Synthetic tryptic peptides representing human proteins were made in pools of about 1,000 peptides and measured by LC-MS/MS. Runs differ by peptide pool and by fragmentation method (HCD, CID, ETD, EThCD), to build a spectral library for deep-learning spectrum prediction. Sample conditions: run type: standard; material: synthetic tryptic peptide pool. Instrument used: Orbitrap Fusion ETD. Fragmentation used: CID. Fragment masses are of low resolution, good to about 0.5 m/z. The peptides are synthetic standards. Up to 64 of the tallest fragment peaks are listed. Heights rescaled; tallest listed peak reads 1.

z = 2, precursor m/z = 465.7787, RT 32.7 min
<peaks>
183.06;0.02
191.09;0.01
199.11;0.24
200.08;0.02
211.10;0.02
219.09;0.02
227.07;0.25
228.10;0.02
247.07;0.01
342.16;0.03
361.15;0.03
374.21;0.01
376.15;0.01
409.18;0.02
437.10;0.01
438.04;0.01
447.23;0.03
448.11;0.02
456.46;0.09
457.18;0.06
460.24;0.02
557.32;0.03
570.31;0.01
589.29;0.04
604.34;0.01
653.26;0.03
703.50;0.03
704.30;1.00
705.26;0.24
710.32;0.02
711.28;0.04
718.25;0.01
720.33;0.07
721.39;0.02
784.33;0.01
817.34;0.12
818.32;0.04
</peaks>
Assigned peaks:
361.15  y3
589.29  y5
704.30  y6
817.34  y7
227.07  b2
342.16  b3
784.33  b7
653.26  b6-H2O
199.11  a2
456.46  precursor-H2O^2
705.26  y6 iso1
818.32  y7 iso1
Candidate: ILDEVTLK [very strong]
PTMs: none
Calculated monoisotopic mass: 929.5433 Da
Precursor mass error: -0.5 ppm
Backbone bonds with an ion: 5 of 7
Termini: one end was not made by the enzyme